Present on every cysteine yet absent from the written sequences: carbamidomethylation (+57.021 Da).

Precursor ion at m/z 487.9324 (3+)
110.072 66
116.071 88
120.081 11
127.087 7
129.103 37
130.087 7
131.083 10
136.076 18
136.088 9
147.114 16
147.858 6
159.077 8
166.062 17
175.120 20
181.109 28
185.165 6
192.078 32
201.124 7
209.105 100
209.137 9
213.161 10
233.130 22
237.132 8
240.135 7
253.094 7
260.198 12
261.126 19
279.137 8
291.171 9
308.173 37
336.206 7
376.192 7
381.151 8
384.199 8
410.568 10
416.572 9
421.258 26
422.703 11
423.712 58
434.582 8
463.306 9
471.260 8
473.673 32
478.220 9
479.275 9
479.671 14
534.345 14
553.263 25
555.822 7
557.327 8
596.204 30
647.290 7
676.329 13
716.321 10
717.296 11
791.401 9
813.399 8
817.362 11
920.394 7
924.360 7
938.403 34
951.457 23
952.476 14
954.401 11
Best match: AHVLIHTGEKPYP 99%
Explained intensity: 39%
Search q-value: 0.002
Observed mass: 1460.775 Da
Termini: one end was not made by the enzyme
Ion assignments:
ion	m/z
b2	209.105
y1	116.071
immonium H	110.072
b3	308.173
a2	181.109
b4	421.258
y2-H2O	261.126
immonium Y	136.076
b5	534.345
y7	791.401
HVLI internal	463.306
y2	279.137
b6 2+	336.206
y3	376.192

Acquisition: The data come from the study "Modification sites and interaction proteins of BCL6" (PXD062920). Species: Homo sapiens. Sample conditions: material: BCL6 immunocomplex gel band; extract: BCL6 immunoprecipitation, in-gel trypsin digest; treatment: bait: BCL6. The protease here was trypsin. Instrument: Orbitrap Fusion Lumos; fragmentation: HCD.